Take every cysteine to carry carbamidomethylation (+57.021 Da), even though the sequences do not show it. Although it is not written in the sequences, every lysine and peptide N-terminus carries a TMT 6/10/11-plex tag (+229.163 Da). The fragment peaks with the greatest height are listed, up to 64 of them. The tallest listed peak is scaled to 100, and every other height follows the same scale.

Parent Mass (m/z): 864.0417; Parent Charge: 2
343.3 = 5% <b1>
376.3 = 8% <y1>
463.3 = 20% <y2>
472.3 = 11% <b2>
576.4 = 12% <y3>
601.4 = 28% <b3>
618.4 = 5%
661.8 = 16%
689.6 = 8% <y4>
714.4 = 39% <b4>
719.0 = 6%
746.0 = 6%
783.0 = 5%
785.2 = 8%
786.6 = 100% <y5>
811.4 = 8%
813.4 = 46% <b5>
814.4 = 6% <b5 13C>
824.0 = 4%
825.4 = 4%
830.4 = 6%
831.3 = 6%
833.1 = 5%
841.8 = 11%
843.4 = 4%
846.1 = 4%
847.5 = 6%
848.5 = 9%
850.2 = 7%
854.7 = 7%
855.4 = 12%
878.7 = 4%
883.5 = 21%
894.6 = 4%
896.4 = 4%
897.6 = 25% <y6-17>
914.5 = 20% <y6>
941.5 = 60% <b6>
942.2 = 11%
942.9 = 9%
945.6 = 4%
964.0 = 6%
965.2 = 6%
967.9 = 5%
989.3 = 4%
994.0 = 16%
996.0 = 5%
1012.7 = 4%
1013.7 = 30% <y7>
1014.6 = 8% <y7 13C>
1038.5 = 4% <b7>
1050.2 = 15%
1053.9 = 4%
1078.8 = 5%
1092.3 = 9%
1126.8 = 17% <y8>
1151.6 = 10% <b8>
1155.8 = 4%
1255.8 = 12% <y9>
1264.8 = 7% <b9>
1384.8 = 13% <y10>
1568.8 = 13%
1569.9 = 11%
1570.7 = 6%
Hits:
1. LEEIVQPIISK, probability 99%
Elemental formula: C74[13C]8H141N15[15N]2O22
Precursor error: +2.4 ppm
Backbone bonds with an ion: 10 of 10
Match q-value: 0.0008
Source protein: Endoplasmic reticulum chaperone BiP (HSPA5, P11021)
Position in protein: 623-633
Organism: Homo sapiens

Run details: Derived from Homo sapiens. Sample conditions: material: cell line lysate. The proteins had been digested by trypsin. Instrument used: Orbitrap Fusion. Fragmentation used: CID. Expect fragment mass errors of up to 0.5 m/z.